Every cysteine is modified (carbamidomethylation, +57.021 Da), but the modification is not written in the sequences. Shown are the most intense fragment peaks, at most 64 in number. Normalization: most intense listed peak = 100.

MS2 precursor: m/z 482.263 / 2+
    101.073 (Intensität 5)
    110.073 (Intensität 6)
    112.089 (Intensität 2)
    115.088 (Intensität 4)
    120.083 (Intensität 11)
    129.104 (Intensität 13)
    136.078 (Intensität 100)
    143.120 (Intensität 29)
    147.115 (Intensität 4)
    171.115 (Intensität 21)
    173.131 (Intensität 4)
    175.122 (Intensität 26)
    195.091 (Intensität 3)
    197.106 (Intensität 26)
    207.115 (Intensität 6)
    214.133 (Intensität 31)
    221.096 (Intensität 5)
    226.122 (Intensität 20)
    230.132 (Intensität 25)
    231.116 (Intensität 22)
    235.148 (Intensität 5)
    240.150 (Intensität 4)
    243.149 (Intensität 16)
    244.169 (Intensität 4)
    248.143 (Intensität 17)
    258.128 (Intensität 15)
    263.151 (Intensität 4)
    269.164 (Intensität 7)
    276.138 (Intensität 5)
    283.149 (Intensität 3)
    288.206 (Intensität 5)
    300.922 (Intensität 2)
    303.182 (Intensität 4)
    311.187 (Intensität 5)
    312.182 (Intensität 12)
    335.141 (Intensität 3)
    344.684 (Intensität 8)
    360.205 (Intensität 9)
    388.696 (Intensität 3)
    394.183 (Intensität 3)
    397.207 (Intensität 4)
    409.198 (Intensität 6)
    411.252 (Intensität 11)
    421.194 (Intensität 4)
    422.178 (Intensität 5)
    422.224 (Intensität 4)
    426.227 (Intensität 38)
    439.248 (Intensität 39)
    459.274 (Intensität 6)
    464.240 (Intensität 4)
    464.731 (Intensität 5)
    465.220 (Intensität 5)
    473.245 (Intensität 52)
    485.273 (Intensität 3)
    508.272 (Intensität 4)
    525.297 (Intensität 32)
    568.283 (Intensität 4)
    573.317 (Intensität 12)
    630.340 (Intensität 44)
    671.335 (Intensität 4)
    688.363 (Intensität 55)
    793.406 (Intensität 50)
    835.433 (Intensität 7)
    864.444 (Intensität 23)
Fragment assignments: 112.09 [imm R-NH3] | 136.08 [imm Y] | 143.12 [a2] | 171.12 [b2] | 175.12 [y1] | 221.10 [internal-YG] | 335.14 [internal-YGN] | 360.21 [y3] | 388.70 [y7-NH3++] | 397.21 [y7++] | 459.27 [y4] | 573.32 [y5] | 630.34 [y6] | 793.41 [y7] | 864.44 [y8]
ID: VAYGNVNAR (firm)
Modifications: none; Chemical formula: C41H66N14O13; Monoisotopic mass: 962.4934 Da; Matched intensity: 37%; Bond coverage: 7 of 8; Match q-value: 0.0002; Protein's organism: Brochothrix thermosphacta; Neutral mass: 962.511 Da; Stretches of unproven order: N7-A8

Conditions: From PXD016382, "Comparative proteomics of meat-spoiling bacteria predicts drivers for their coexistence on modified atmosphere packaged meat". Conditions of this sample: material: bacterial cells; medium: meat simulation medium; time: exponential growth phase. Digestion enzyme: trypsin. Recorded with HCD fragmentation (instrument: Q Exactive HF-X).